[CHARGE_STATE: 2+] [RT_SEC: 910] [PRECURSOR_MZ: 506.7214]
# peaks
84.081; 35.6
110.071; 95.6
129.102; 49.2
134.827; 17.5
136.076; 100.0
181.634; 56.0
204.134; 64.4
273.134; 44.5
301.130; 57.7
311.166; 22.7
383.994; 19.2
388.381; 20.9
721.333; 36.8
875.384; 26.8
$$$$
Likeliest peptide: HYTEYDGK
Reliability: 75%
Observed mass: 1011.428 Da
Assigned peaks: 84.081 [imm. K-NH3]; 110.071 [imm. H]; 129.102 [y1-H2O]; 136.076 [imm. Y]; 204.134 [y2]; 273.134 [a2]; 301.130 [b2]; 875.384 [y7]

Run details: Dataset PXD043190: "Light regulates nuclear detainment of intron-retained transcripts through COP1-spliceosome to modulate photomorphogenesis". Material from Arabidopsis thaliana was analysed. The sample: genotype: DCS1 overexpression (YFP tag); treatment: immunoprecipitation bait DCS1 (YFP tag). Proteolysis: trypsin. Instrument = Orbitrap Fusion; fragmentation = HCD.